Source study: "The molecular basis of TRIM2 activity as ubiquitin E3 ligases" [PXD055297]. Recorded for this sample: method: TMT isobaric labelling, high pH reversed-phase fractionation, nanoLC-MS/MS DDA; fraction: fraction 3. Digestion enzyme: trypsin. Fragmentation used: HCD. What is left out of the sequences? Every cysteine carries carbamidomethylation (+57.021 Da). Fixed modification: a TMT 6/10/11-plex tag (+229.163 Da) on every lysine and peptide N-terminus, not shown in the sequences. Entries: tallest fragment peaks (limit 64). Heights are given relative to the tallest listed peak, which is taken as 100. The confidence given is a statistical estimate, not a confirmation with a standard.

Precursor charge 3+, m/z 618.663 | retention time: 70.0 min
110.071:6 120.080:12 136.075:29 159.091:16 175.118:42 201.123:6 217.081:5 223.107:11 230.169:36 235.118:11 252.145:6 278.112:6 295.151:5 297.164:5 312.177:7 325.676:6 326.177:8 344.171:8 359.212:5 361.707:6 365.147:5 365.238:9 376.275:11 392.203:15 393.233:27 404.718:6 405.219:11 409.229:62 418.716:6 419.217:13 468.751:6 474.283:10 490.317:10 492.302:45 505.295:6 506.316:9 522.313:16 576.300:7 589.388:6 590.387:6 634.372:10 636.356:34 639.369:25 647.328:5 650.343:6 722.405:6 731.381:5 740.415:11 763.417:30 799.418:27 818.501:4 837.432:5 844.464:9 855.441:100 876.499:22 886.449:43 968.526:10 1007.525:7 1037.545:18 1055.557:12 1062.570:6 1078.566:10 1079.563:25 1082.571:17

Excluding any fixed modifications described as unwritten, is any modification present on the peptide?
Modifications to report: none.

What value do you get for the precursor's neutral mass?
Mass (neutral) 1852.967 Da, computed as (m/z − 1.00728) × 3.

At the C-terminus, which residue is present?
Arginine, i.e. R.

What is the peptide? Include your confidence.
YVFTDISYNIPHR
Certainty: confident, 99%

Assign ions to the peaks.
m/z 175.118: y1
m/z 312.177: y2
m/z 409.229: y3
m/z 522.313: y4
m/z 636.356: y5
m/z 799.418: y6
m/z 886.449: y7
m/z 731.381: y12++
m/z 393.233: b1
m/z 492.302: b2
m/z 639.369: b3
m/z 740.415: b4
m/z 855.441: b5
m/z 968.526: b6
m/z 1055.557: b7
m/z 295.151: y2-NH3
m/z 392.203: y3-NH3
m/z 722.405: b4-H2O
m/z 837.432: b5-H2O
m/z 1037.545: b7-H2O
m/z 365.238: a1
m/z 201.123: int(IS)
m/z 217.081: int(TD)
m/z 235.118: int(PH)
m/z 278.112: int(YN)
m/z 365.147: int(SYN)
m/z 110.071: imm. H
m/z 120.080: imm. F
m/z 136.075: imm. Y
m/z 230.169: tag ion
Probable second peptide in the scan: YIQELWR (2+), giving y3 474.283, b2 506.316, b3 634.372, b4 763.417, y6 844.464, b5 876.499